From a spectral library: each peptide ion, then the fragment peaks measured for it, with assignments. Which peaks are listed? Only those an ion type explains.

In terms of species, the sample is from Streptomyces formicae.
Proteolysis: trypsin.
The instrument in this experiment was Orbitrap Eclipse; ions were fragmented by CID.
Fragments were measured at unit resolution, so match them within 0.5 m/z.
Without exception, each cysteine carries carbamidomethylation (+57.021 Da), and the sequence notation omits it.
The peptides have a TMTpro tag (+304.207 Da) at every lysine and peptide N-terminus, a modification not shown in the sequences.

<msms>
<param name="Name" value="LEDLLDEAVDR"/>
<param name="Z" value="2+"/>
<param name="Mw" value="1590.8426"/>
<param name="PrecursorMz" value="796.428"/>
<mass>1003.59 589.29 662.44 460.24 418.32 930.42 1417.74 775.42 704.32 1132.61 1174.53 888.46 1203.66 461.21 419.25 1045.47 547.35 571.23 817.41</mass>
<ab>100 95 90 34 34 32 25 15 14 14 13 12 11 10 10 9 9 7 7</ab>
<ion>"b6" "y5" "b3" "y4" "b1" "y8" "b10" "b4" "y6" "b7" "y10" "b5" "b8" "y4 13C" "b1 13C" "y9" "b2" "y5-H2O" "y7"</ion>
</msms>
Match probability: 99%